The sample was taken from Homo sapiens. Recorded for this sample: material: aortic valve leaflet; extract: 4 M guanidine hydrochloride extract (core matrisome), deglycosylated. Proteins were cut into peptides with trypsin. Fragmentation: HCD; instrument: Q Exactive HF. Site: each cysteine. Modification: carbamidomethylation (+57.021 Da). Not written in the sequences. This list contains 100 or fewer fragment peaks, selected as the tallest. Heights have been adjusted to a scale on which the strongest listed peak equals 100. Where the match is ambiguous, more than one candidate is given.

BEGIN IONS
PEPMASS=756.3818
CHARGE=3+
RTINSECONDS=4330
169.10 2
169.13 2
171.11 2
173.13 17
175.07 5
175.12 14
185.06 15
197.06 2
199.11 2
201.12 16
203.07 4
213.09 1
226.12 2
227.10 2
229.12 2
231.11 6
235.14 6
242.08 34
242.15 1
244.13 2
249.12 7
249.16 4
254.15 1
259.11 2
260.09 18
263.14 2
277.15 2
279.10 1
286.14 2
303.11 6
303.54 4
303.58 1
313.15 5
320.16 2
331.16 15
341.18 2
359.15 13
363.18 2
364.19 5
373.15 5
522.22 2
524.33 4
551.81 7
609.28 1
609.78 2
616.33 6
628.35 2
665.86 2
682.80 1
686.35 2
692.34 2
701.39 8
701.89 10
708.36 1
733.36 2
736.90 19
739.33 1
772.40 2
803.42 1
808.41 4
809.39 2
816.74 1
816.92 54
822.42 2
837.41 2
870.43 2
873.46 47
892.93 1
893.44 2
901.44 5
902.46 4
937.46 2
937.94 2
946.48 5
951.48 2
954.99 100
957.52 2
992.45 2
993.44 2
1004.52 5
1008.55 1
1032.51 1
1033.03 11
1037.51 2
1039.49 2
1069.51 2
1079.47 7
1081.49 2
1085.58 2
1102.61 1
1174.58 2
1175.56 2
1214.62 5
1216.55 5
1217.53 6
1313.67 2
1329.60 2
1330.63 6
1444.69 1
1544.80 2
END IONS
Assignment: DSGVYLCAAVEQGFTQPLRR
Assignment confidence: confident
Modified residues: only the fixed ones; Monoisotopic mass: 2266.1165 Da; Explained intensity: 76%; Bonds covered: 11 of 19; From protein: Semaphorin-3B (SEMA3B, Q13214); Neutral mass: 2266.124 Da
What each peak is: 175.12 y1, 1102.61 y9, 551.81 y9^2+, 616.33 y10^2+, 665.86 y11^2+, 701.39 y12^2+, 736.90 y13^2+, 816.92 y14^2+, 873.46 y15^2+, 954.99 y16^2+, 1004.52 y17^2+, 1033.03 y18^2+, 203.07 b2, 260.09 b3, 359.15 b4, 522.22 b5, 524.33 y4-17, 957.52 y8-17, 1085.58 y9-17, 1214.62 y10-17, 808.41 y14-17^2+, 946.48 y16-17^2+, 185.06 b2-18, 242.08 b3-18, 175.07 a2, 331.16 a4, 171.11 int AV, 201.12 int VE-28, 226.12 int QP, 229.12 int VE, 231.11 int FT-18, 235.14 int VY-28, 242.15 int AAV, 244.13 int SGV, 249.12 int FT, 249.16 int YL-28, 263.14 int VY, 277.15 int YL, 303.11 int CAA, 320.16 int GVY, 701.89 y12^2+ iso1